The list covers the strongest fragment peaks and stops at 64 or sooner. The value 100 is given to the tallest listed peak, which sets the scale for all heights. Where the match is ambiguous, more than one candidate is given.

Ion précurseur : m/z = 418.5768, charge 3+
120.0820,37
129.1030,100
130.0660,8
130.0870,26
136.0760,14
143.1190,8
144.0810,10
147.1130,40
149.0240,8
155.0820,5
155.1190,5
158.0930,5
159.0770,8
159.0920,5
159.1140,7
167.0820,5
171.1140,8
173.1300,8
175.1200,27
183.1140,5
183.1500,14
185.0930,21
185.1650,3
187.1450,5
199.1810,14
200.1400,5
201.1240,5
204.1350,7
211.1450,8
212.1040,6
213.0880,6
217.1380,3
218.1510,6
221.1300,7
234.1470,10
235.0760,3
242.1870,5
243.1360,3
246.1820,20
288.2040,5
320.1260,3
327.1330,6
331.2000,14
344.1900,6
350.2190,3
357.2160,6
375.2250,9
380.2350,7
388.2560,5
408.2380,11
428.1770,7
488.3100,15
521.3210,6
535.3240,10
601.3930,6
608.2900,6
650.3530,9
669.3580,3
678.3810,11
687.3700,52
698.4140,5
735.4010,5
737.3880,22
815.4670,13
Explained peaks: y1+ +K at 147.11, y6+ at 687.37, y6++ at 344.19, y7+ +K at 815.47, y7++ at 408.24, y9++ +LI at 521.32, y10+++ +P at 380.24, b2+ +DP at 213.09, y1-H2O+ at 129.10, y1-NH3+ at 130.09, y2-H2O+ at 242.19, y6-H2O+ at 669.36, a2+ at 185.09, PND internal at 327.13, PNDT internal at 428.18
Match: DPLIKPNDTIK
Conf.: 75%
Other possibilities: something unlisted [25%]
Measured neutral mass: 1252.709 Da

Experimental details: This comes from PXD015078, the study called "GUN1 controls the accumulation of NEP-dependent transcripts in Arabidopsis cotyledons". Source organism: Arabidopsis thaliana. Experimental condition: strain: Col-0; genotype: wild type; material: seedlings (cotyledons); treatment: none (no lincomycin); time: 6 days after sowing; extract: soluble protein fraction. The sample was digested using trypsin. Spectra were acquired on Q Exactive.